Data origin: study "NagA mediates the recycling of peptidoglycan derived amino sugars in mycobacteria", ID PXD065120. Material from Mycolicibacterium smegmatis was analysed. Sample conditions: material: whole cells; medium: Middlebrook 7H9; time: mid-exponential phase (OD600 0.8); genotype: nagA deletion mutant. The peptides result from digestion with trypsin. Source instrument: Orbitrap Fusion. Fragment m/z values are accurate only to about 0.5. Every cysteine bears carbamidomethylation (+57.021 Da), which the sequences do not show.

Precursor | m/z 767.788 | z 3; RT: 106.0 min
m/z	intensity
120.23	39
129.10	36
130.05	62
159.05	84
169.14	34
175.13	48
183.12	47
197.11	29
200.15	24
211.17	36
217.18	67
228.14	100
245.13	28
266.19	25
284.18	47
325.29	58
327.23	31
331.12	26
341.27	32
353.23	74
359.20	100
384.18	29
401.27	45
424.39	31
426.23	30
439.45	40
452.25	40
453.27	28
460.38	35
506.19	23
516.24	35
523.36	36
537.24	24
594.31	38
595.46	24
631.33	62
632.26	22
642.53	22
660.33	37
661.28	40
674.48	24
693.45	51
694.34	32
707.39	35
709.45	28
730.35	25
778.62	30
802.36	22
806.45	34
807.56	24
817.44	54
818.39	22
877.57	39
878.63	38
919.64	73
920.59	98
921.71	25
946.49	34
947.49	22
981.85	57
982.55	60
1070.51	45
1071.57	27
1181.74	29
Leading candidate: VPVGVVAAIAPFNFPLNLVVHK (high)
PTMs: none
Chemical formula: C112H177N27O25
Monoisotopic mass: 2300.3409 Da
Cleavages seen: 9 of 21
From protein: Aldehyde Dehydrogenase (MSMEI_2110, I7FAK0)
Organism: Mycolicibacterium smegmatis
Measured neutral mass: 2300.342 Da
Stretches of unproven order: V1-P2, V3-G4, V6-A8, P11-F14, P15-L16, N17-V20, H21-K22
Fragment assignments:
120.23	F immonium
129.10	y1-H2O
169.14	a2
197.11	b2
266.19	y2-H2O
284.18	y2
353.23	b4
452.25	b5
537.24	y14+++
693.45	b8
709.45	y6
806.45	b9
877.57	b10
919.64	y8